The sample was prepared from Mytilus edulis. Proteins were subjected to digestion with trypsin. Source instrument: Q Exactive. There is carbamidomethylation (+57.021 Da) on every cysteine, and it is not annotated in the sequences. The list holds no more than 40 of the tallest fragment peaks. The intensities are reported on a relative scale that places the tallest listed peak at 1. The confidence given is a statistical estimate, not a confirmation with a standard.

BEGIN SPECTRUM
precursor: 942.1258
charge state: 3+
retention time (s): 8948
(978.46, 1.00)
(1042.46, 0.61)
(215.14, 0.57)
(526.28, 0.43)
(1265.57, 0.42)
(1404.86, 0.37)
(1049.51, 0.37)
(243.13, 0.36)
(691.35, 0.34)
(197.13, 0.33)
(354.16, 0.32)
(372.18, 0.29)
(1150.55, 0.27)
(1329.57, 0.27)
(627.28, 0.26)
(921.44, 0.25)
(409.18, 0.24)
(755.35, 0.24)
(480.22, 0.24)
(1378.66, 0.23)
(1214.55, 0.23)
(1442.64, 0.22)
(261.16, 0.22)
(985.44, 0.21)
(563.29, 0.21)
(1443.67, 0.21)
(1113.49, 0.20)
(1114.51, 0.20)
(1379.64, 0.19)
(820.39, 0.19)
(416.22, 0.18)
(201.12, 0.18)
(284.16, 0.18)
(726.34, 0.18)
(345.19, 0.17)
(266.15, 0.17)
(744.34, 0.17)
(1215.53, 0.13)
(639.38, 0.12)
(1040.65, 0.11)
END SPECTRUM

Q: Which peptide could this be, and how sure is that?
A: EIEVDSAPSVLEILDTAGTEQFASM[+15.9949]R - 99%

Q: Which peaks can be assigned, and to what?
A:
215.14: a2
243.13: b2
266.15: internal PSV-H2O
284.16: internal PSV
345.19: y3-CH4SO
354.16: b3-H2O
372.18: b3
409.18: y3
416.22: y4-CH4SO
480.22: y4
526.28: internal PSVLE
563.29: y5-CH4SO
627.28: y5
691.35: y6-CH4SO
726.34: b7-H2O
744.34: b7
755.35: y6
820.39: y7-CH4SO
921.44: y8-CH4SO
978.46: y9-CH4SO
985.44: y8
1042.46: y9
1113.49: y10
1150.55: y11-CH4SO
1214.55: y11
1265.57: y12-CH4SO
1329.57: y12
1442.64: y13

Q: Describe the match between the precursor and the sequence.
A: The m/z should be 942.1234 in theory, so the error is +2.5 ppm.

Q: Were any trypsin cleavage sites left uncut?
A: No missed sites.

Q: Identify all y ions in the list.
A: y3, y4, y5, y6, y8, y9, y10, y11, y12 and y13.